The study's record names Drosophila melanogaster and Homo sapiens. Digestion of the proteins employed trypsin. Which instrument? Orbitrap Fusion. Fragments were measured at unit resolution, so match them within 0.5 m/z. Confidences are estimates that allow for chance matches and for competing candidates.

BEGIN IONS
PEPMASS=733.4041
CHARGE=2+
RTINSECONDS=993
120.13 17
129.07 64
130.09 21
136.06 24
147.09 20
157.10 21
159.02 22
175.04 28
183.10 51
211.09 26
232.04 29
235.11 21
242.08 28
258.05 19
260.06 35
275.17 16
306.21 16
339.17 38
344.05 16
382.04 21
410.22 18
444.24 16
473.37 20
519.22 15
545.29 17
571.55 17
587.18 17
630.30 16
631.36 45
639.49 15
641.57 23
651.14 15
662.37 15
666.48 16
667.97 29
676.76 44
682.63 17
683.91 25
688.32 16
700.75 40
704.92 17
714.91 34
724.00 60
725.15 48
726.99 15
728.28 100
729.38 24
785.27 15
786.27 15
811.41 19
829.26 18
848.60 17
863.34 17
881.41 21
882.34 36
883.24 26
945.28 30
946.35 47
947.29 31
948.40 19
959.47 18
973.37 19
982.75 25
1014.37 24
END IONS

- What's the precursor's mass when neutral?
  The m/z less the proton mass (1.00728), all multiplied by 2, is 1464.794 Da.

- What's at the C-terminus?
  Lysine, i.e. K.

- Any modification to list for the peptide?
  Nope.

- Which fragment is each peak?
  147.09 y1+, 275.17 y2+, 631.36 y6+, 728.28 y7+, 829.26 y8+, 1014.37 y10+, 676.76 y13++, 211.09 b2+, 129.07 y1-H2O+, 258.05 y2-NH3+, 811.41 y8-H2O+, 306.21 b3-H2O+, 183.10 a2+, 724.00 parent-H2O++, 729.38 y7+ isotope

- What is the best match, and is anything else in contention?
  LPLQANTPPGTTQK, 99%

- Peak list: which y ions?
  y1, y2, y6, y7, y8, y10 and y13.

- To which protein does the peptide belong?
  Earthbound 1 (ebd1, Q9W0N9, Drosophila melanogaster), residues 329 to 342.

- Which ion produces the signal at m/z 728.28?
  The ion y7+ gives the peak at m/z 728.28; it corresponds to the last 7 residues (PPGTTQK), charge 1+.

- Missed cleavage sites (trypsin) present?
  Missed sites: 0.